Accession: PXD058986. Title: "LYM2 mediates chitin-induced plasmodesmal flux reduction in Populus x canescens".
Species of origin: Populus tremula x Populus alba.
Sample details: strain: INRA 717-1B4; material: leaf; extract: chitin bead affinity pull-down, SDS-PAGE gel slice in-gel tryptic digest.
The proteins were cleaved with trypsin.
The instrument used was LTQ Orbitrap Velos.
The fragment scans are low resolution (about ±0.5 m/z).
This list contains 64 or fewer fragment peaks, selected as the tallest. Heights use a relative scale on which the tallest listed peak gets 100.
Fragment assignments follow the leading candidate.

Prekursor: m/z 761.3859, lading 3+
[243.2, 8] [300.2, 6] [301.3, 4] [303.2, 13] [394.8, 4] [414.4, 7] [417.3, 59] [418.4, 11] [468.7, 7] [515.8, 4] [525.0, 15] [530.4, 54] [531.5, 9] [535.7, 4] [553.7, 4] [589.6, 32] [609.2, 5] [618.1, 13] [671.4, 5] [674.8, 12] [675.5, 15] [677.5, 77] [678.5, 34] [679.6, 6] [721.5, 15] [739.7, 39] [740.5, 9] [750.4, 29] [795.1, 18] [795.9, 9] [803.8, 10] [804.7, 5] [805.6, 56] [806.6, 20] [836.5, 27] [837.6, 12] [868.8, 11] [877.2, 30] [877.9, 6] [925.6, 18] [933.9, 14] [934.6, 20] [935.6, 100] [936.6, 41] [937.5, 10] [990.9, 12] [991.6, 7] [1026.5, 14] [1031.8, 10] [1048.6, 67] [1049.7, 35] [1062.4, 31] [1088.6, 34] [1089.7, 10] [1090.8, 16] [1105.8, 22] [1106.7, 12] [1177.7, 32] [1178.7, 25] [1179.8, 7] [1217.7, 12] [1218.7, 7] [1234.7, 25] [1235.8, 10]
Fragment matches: none made
Best hit: not identified